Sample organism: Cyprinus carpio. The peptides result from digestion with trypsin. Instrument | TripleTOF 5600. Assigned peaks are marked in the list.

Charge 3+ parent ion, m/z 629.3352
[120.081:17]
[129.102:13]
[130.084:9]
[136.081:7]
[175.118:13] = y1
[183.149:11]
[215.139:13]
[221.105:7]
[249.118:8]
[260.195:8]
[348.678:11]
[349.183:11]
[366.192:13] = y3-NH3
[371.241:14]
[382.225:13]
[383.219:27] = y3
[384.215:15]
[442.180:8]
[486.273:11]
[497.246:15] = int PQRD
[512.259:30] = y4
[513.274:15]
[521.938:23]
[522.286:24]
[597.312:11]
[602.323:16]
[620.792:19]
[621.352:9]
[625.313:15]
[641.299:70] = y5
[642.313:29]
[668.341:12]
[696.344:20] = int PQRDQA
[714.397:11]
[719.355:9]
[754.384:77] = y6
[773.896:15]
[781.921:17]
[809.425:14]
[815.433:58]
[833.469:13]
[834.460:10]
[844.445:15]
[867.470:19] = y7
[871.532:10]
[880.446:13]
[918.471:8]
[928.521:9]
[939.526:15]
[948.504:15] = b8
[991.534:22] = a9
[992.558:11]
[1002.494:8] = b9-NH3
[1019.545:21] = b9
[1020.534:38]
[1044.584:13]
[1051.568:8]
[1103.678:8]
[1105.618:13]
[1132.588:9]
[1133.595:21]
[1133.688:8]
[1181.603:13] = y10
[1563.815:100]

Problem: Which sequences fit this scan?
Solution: [Gln->pyro-Glu]-QLVPQRDQALIEEHAR
ID confidence: 99%